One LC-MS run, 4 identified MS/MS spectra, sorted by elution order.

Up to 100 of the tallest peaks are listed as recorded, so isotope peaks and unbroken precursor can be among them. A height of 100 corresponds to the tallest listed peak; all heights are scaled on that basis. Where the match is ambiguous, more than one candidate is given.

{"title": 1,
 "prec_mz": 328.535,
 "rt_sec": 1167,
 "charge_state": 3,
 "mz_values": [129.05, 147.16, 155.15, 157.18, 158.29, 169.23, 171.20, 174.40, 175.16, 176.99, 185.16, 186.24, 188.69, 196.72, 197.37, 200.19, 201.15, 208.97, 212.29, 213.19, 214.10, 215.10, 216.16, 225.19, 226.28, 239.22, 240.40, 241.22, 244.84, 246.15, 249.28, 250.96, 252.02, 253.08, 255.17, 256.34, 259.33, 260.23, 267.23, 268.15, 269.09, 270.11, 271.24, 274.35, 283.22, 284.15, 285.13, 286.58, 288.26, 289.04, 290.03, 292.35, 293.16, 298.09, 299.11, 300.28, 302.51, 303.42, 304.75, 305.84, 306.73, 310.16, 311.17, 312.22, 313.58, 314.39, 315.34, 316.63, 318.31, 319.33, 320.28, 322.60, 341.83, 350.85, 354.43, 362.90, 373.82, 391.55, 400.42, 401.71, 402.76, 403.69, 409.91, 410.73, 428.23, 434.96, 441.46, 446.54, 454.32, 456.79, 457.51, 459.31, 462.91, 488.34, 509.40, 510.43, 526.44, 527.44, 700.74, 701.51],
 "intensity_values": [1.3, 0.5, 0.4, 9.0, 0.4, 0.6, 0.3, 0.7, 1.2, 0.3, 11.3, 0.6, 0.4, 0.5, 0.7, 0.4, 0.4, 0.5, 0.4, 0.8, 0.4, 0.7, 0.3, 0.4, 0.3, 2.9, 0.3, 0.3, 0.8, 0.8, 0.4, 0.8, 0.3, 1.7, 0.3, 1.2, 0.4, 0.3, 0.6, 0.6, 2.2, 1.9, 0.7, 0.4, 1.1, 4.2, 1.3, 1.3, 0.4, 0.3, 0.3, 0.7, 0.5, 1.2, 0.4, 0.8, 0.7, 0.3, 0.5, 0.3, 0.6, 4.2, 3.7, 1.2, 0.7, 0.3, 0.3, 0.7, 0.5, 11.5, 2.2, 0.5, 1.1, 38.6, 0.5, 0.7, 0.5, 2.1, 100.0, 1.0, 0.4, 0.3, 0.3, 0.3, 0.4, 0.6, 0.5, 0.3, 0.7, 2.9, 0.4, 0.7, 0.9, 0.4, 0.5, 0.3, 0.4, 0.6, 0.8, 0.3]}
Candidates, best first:
1. ALVPDNVKK [good, 90%]
Chemical formula: C44H78N12O13; Cleavages seen: 3 of 8; Protein's organism: Magallana gigas
Assigned peaks:
- a2, 157.18
- b2, 185.16
- b3, 284.15
- y6++, 350.85
- y7++, 400.42
- y8++, 456.79

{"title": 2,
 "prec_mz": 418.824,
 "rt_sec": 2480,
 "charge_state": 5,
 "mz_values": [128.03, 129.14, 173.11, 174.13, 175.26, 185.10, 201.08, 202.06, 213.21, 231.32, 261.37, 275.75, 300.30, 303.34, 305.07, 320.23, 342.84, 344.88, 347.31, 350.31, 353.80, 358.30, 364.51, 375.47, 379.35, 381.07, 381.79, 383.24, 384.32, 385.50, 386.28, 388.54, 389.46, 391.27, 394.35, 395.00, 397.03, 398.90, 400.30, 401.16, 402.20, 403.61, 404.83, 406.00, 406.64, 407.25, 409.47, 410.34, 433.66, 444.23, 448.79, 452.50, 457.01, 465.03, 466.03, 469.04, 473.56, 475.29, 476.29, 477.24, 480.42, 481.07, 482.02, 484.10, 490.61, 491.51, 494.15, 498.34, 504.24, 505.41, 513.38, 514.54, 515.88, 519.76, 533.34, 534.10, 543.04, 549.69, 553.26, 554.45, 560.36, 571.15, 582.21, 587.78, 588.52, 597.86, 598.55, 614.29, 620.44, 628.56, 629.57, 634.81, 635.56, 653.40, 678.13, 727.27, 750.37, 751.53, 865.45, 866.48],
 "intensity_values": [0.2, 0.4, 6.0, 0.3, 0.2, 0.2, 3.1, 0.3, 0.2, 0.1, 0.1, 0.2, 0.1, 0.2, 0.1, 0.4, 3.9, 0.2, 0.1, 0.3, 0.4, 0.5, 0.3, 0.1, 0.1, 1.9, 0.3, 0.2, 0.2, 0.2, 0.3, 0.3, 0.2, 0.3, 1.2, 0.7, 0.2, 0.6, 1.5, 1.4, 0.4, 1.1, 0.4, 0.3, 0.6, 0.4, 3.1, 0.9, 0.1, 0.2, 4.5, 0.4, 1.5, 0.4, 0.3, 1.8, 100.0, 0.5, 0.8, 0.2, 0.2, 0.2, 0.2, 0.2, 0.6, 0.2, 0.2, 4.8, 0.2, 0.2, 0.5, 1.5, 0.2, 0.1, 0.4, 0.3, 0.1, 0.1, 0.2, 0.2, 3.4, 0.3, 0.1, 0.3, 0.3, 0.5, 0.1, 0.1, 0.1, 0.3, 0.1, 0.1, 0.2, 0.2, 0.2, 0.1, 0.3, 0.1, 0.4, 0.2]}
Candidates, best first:
1. TVVIHADVDDLGKGGHELSK [good, 90%]
Chemical formula: C90H148N26O31; Cleavages seen: 3 of 19
Assigned peaks:
- a2, 173.11
- b2, 201.08
- y10+++, 342.84
- y16+++, 560.36

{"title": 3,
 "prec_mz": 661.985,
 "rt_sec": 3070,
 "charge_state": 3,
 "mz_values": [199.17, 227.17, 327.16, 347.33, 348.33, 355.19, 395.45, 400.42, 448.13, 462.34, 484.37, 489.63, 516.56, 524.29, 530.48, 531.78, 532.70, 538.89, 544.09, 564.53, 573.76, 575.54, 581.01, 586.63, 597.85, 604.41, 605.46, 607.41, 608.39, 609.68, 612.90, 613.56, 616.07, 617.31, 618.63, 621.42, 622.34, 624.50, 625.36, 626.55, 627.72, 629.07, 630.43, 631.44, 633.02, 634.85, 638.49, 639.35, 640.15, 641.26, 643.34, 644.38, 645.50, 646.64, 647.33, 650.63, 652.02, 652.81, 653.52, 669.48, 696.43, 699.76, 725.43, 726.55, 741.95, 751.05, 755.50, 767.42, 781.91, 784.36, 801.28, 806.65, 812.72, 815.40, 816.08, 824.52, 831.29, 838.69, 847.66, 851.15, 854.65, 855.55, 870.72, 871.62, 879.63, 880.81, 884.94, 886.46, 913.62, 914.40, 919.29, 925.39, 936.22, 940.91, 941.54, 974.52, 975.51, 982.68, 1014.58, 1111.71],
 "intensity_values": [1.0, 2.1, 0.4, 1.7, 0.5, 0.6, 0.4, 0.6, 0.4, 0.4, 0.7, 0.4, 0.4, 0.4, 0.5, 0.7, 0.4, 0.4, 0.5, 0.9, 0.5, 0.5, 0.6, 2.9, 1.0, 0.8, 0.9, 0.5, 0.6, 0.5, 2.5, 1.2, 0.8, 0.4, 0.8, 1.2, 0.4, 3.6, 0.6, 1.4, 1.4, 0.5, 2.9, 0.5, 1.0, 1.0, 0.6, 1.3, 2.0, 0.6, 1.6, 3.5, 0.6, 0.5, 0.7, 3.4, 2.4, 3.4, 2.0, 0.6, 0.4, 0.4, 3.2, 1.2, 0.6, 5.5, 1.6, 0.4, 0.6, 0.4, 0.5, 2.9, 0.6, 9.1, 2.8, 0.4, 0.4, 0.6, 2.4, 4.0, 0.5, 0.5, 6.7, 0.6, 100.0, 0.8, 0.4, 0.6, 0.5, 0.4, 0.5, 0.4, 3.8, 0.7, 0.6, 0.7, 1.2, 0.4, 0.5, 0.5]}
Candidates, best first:
1. LLGAEYQM[+15.9949]HTVSNYWR [good, 90%]
Chemical formula: C89H130N24O26S; Cleavages seen: 6 of 15
Assigned peaks:
- b2, 227.17
- y14+++, 586.63
- y15+++, 624.50
- b11++, 630.43
- y5, 725.43
- y5 iso1, 726.55
- y11++, 751.05
- y12++, 815.40
- y13++, 851.15
- y14++, 879.63
- y15++, 936.22

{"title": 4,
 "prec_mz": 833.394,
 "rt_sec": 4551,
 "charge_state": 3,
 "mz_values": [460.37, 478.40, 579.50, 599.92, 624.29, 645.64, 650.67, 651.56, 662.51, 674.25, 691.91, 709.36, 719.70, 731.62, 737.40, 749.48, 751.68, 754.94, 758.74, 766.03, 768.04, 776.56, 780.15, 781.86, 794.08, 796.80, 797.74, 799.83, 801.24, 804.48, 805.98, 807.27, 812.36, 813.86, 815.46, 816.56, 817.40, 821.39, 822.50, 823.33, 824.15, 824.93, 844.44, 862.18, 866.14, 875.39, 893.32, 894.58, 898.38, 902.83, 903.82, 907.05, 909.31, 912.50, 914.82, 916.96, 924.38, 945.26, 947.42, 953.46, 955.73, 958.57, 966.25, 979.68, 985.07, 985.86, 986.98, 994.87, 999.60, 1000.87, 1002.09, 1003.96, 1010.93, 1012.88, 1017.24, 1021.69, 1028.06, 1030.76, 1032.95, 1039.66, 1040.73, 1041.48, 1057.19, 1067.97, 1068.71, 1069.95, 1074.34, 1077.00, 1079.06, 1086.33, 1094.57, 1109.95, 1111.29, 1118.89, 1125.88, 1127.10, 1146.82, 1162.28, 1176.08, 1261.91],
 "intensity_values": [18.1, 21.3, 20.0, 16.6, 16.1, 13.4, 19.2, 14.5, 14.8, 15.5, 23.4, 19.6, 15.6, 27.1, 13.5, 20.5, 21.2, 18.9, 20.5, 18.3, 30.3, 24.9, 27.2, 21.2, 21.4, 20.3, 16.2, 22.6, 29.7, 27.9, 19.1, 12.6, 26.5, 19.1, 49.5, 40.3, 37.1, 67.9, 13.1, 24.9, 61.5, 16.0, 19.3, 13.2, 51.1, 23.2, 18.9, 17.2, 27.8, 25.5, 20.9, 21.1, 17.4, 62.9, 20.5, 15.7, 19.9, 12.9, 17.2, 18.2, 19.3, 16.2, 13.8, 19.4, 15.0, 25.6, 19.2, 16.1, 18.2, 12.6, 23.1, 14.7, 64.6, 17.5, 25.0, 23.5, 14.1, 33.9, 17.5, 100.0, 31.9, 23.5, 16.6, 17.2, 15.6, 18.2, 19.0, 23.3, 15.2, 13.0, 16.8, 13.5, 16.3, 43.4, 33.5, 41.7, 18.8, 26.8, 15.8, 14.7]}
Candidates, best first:
1. DKPTDEELDMLDLAYGLTDTSR [firm, 99%]
Chemical formula: C105H168N26O42S; Cleavages seen: 7 of 21
Assigned peaks:
- y4, 478.40
- y7 or b13-H2O++, 749.48
- b14++, 794.08
- b7, 815.46
- b15++, 875.39
- y16++, 907.05
- y8, 912.50
- b18++, 1010.93
- b19++, 1068.71
- b20++, 1118.89

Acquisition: Taxonomy: Magallana gigas. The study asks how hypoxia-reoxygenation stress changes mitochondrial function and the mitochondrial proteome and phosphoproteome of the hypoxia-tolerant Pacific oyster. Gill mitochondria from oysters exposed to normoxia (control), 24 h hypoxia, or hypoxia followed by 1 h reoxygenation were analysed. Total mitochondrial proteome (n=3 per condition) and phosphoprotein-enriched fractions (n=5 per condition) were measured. Sample details: material: gill mitochondria. The enzyme used for digestion was trypsin. Fragmentation was done with CID. Fragment tolerance: 0.5 m/z.